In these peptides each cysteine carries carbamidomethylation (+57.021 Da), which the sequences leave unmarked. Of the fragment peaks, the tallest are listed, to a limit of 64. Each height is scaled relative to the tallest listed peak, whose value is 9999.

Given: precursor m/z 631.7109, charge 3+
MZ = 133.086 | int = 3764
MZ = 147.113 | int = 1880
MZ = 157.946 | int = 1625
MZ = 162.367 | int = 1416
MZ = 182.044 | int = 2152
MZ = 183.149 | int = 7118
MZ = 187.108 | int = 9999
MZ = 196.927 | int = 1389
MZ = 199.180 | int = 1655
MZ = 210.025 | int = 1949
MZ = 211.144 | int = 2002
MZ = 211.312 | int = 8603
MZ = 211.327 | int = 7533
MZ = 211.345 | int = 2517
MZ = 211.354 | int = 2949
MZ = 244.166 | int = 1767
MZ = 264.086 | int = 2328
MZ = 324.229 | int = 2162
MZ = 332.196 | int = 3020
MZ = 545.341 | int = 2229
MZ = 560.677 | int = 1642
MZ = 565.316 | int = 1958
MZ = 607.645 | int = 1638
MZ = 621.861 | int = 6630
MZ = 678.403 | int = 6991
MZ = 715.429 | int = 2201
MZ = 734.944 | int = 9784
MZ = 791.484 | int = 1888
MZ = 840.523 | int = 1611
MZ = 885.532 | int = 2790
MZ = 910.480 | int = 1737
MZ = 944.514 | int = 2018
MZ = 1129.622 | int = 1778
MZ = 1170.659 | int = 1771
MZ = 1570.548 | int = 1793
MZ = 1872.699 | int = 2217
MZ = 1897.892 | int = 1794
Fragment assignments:
- y5, 545.341
- y9, 944.514
- y11 +GK, 1129.622
- y11++, 565.316
- y12++ +L, 621.861
- y13++ +L, 678.403
- y14++ +L, 734.944
- y15++ +I, 791.484
- a2, 187.108
- PIL internal, 324.229
Suggested sequence: DVPILLLGKGDNLISGIR [fairly high]
Modifications: none
Molecular formula: C85H149N23O25
Matched intensity: 38%
Cleavages seen: 7 of 17
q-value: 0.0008
Protein's organism: Synechocystis sp.
Precursor neutral mass: 1892.111 Da
Order not shown by the fragments: D1-P3, G8-K9, G10-L13, I14-R18

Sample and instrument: Species of origin: Synechocystis sp. PCC 6803 substr. GT-I. Peptides were generated by digestion with trypsin. How were the spectra acquired? On Q Exactive HF, using HCD.